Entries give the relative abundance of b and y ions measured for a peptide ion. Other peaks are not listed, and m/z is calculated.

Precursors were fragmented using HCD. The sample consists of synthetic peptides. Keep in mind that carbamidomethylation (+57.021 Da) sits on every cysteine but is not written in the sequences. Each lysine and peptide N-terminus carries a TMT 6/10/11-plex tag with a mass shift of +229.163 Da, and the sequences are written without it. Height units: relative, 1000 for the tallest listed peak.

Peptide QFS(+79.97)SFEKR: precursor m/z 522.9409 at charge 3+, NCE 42
120.081 ... 820 = imm(F)
175.119 ... 770 = y1
266.692 ... 1000 = y2^2+
331.213 ... 40 = y3^2+
358.229 ... 630 = b1
404.748 ... 30 = y4^2+
448.264 ... 120 = y5^2+
505.297 ... 160 = b2
532.377 ... 70 = y2

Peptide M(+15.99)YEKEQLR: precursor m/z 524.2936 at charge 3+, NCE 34
175.119 ... 1000 = y1
288.203 ... 60 = y2
377.206 ... 119 = b1
416.262 ... 373 = y3
451.785 ... 448 = y5^2+
513.788 ... 299 = b4^2+
516.306 ... 149 = y6^2+
540.269 ... 75 = b2
545.304 ... 75 = y4
578.310 ... 537 = b5^2+
597.838 ... 448 = y7^2+
642.339 ... 597 = b6^2+
698.881 ... 478 = b7^2+

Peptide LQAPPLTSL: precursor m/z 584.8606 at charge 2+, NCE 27
132.102 ... 80 = y1
219.134 ... 670 = y2
343.254 ... 20 = b1
471.313 ... 140 = b2
530.318 ... 30 = y5
542.350 ... 1000 = b3
627.371 ... 210 = y6
639.403 ... 150 = b4
849.540 ... 840 = b6
950.587 ... 460 = b7
1037.619 ... 40 = b8

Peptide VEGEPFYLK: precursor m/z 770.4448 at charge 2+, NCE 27
329.239 ... 470 = b1
376.276 ... 490 = y1
458.281 ... 430 = b2
489.360 ... 230 = y2
515.303 ... 70 = b3
644.345 ... 1000 = b4
652.423 ... 130 = y3
741.398 ... 40 = b5
799.492 ... 50 = y4
888.466 ... 90 = b6
896.544 ... 790 = y5
1025.587 ... 50 = y6
1051.530 ... 100 = b7
1082.608 ... 220 = y7
1164.614 ... 110 = b8
1211.651 ... 180 = y8

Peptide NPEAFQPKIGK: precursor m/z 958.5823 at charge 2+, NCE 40
344.213 ... 1000 = b1
376.276 ... 110 = y1
433.297 ... 270 = y2
441.266 ... 90 = b2
500.850 ... 160 = y5^2+
546.381 ... 190 = y3
570.308 ... 390 = b3
641.346 ... 320 = b4
673.932 ... 30 = y8^2+
685.895 ... 70 = b8^2+
786.979 ... 80 = y10^2+
788.414 ... 190 = b5
903.639 ... 50 = y4
916.473 ... 190 = b6
1000.692 ... 490 = y5
1128.750 ... 50 = y6
1275.819 ... 30 = y7
1346.856 ... 30 = y8

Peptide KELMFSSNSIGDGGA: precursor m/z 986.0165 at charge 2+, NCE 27
147.076 ... 10 = y2
204.098 ... 20 = y3
319.125 ... 30 = y4
376.146 ... 150 = y5
489.230 ... 80 = y6
576.262 ... 30 = y7
587.428 ... 50 = b1
641.367 ... 50 = b7^2+
690.305 ... 20 = y8
698.389 ... 160 = b8^2+
716.471 ... 40 = b2
741.905 ... 600 = b9^2+
777.337 ... 10 = y9
798.447 ... 400 = b10^2+
826.958 ... 290 = b11^2+
829.555 ... 40 = b3
864.369 ... 20 = y10
884.471 ... 1000 = b12^2+
912.982 ... 200 = b13^2+
941.493 ... 190 = b14^2+
960.595 ... 90 = b4
1011.438 ... 20 = y11
1107.664 ... 70 = b5
1194.696 ... 40 = b6
1281.728 ... 20 = b7
1395.771 ... 60 = b8
1482.803 ... 50 = b9
1595.887 ... 40 = b10

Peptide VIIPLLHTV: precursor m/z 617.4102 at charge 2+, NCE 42
110.071 ... 940 = imm(H)
219.134 ... 40 = y2
329.239 ... 290 = b1
356.193 ... 60 = y3
442.323 ... 590 = b2
555.407 ... 1000 = b3
558.871 ... 10 = b8^2+
652.460 ... 80 = b4
765.544 ... 380 = b5
878.628 ... 120 = b6

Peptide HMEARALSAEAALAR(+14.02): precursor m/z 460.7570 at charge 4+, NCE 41
184.118 ... 60 = b1^2+
187.132 ... 40 = y3^2+
189.135 ... 1000 = y1
260.172 ... 780 = y2
314.160 ... 70 = b3^2+
346.862 ... 50 = b7^3+
367.229 ... 410 = b1
373.256 ... 850 = y3
427.729 ... 300 = b5^2+
444.293 ... 770 = y4
463.247 ... 150 = b6^2+
498.270 ... 60 = b2
515.330 ... 510 = y5
519.789 ... 230 = b7^2+
563.305 ... 670 = b8^2+
598.824 ... 310 = b9^2+
607.354 ... 40 = y12^2+
627.312 ... 190 = b3
644.373 ... 130 = y6
663.345 ... 530 = b10^2+
698.864 ... 90 = b11^2+
802.442 ... 50 = y8
1125.604 ... 40 = b8